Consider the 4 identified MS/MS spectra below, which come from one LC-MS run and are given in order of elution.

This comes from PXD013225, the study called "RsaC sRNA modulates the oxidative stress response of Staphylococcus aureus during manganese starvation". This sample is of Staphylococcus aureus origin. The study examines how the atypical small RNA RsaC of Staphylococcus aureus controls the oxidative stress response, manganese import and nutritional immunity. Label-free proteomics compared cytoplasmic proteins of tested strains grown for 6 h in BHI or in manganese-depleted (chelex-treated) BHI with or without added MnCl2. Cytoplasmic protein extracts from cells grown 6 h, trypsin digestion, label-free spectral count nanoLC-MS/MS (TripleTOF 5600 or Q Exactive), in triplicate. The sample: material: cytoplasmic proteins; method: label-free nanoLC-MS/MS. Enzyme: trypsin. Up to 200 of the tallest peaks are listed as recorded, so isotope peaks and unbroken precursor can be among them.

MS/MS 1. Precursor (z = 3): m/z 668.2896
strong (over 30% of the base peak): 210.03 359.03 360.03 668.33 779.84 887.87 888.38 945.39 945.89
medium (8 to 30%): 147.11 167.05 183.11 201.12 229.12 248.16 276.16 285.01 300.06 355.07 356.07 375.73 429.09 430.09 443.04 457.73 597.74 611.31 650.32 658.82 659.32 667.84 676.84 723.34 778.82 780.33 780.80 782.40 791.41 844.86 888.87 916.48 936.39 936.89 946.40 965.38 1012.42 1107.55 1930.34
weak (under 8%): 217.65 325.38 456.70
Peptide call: IDSESSRTDSDSSMQTEK
ID confidence: 90%
Modifications: none; Precursor error: +1.8 ppm; Organism: Staphylococcus aureus
Fragment annotation: 945.39 y17++, 945.89 y17++ M+1, 887.87 y16++, 888.38 y16++ M+1, 779.84 y14++, 229.12 b2, 936.39 y17-H2O++, 780.33 y14++ M+1, 936.89 y17-H2O++ M+1, 201.12 a2, 1012.42 y9, 723.34 y6, 946.40 y17++ M+2, 276.16 y2, 147.11 y1

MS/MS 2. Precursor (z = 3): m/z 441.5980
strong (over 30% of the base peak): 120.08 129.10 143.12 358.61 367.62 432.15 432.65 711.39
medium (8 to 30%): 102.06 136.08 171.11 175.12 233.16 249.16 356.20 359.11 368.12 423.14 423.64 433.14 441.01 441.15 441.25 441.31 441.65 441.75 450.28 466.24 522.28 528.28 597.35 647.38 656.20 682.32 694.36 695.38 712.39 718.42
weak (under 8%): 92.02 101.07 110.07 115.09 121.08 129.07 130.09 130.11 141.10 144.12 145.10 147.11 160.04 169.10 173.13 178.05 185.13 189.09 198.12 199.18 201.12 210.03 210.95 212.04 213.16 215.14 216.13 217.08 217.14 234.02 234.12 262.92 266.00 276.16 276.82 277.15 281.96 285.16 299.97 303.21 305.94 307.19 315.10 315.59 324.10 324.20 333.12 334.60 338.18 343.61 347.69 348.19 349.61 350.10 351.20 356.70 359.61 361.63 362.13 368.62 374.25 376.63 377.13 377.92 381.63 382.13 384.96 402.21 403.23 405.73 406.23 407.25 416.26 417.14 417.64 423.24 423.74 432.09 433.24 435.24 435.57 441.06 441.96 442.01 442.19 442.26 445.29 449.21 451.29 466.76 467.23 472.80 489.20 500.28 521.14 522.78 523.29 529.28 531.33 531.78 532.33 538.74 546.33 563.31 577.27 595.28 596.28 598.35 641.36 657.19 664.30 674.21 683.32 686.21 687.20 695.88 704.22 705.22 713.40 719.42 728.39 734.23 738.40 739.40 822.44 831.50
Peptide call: SKYLIATTAAKR
ID confidence: 90%
Modifications: none; Precursor error: +0.3 ppm; Organism: Staphylococcus aureus
Fragment annotation: 175.12 y1, 136.08 imm(Y), 718.42 y7, 647.38 y6, 546.33 y5, 216.13 b2, 445.29 y4, 831.50 y8, 466.76 b9-NH3++, 303.21 y2, 374.25 y3, 416.26 y8++, 472.80 y9++, 407.25 y8-H2O++, 198.12 b2-H2O, 719.42 y7 M+1, 324.20 y6++, 217.14 b2 M+1, 351.20 a3

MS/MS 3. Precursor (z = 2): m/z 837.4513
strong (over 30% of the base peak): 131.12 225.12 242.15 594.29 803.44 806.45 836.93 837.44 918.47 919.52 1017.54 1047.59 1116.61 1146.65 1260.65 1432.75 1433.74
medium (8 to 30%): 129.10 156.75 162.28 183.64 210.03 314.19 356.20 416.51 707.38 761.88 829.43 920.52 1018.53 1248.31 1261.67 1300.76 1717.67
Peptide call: IQNGDVQIVINTMTK
ID confidence: 99%
Modifications: none; Precursor error: +3.7 ppm; Organism: Staphylococcus aureus
Fragment annotation: 806.45 y7, 1432.75 y13, 242.15 b2, 1047.59 y9, 919.52 y8, 594.29 y5, 1433.74 y13 M+1, 1146.65 y10, 225.12 b2-NH3, 129.10 y1-H2O, 707.38 y6, 1261.67 y11, 356.20 b3, 920.52 y8 M+1

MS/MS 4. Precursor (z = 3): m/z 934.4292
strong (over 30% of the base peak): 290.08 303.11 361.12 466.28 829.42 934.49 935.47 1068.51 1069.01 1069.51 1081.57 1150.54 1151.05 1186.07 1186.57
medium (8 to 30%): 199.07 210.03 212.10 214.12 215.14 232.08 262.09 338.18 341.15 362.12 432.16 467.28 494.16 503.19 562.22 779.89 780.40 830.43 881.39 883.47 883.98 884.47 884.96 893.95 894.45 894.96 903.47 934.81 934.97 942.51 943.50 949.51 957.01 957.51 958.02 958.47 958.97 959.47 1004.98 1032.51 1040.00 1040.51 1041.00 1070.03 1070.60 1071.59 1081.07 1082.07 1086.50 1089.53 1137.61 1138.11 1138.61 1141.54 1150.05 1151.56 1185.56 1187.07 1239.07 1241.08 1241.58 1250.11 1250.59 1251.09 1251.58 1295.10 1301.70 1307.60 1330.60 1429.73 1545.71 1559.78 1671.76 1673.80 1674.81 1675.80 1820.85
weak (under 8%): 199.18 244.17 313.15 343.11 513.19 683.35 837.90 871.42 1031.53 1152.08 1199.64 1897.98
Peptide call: AAC[+57.0215]EAYGYELDEETEKIFTDYRK
ID confidence: 99%
Modifications: carbamidomethylation on C3; Precursor error: +4.3 ppm; Organism: Staphylococcus aureus
Fragment annotation: 1069.01 y17++ M+1, 466.28 y3, 361.12 int(AC[+57.0215]E), 1186.07 y19++ M+1, 1069.51 y17++ M+2, 1068.51 y17++, 829.42 y6, 1186.57 y19++ M+2, 303.11 b3, 958.47 y15++, 1185.56 y19++, 1040.51 y16++ M+1, 1150.05 y18++, 942.51 y7, 1187.07 y19++ M+3, 1674.81 y13 M+1, 1673.80 y13, 958.97 y15++ M+1, 503.19 b5, 467.28 y3 M+1, 1241.58 y20-H2O++ M+1, 830.43 y6 M+1, 432.16 b4, 893.95 y14++, 1040.00 y16++, 959.47 y15++ M+2, 1429.73 y11, 779.89 y12++, 780.40 y12++ M+1, 1141.54 y18-NH3++, 894.45 y14++ M+1, 1070.60 y8, 894.96 y14++ M+2, 1241.08 y20-H2O++, 362.12 int(AC[+57.0215]E) M+1, 1675.80 y13 M+2, 1199.64 y9, 343.11 int(AC[+57.0215]E-H2O)